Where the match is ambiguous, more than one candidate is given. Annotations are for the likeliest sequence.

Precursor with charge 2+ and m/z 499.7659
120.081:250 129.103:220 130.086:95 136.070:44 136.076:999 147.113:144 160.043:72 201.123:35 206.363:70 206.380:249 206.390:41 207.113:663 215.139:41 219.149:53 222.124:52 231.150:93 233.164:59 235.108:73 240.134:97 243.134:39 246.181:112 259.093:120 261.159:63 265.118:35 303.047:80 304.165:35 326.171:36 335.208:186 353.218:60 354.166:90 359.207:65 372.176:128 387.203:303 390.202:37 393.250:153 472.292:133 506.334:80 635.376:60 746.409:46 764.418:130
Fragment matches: 136.076 is imm(Y); 207.113 is a2; 120.081 is imm(F); 129.103 is y1-H2O; 393.250 is y3; 147.113 is y1; 764.418 is y6; 372.176 is internal EEI; 259.093 is internal EE; 246.181 is y2; 130.086 is y1-NH3; 354.166 is internal EEI-H2O; 506.334 is y4; 235.108 is b2; 261.159 is internal IF; 635.376 is y5; 233.164 is internal IF-CO; 746.409 is y6-H2O; 215.139 is internal EI-CO; 243.134 is internal EI; 390.202 is internal EIF
Ranking:
* AYEEIFVK (prob. 0.99)
Modifications: none; Mass error: +5.2 ppm; Protein match: Tissue factor pathway inhibitor (TFPI, P10646); Location: 295-302; Taxon: Homo sapiens; Measured neutral mass: 997.517 Da; Peptide ends: one end was not made by the enzyme; Order not shown by the fragments: A1-Y2

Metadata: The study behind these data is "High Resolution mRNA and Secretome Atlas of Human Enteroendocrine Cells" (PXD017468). Sample: Homo sapiens. Recorded for this sample: material: organoid conditioned medium; treatment: forskolin; dose: 10 µM; time: 24 h secretion after 5 days differentiation; extract: 10 kDa filtrate, endogenous peptides. Enzymatic digestion was performed using trypsin. The instrument was Q Exactive HF, and the fragmentation method was HCD.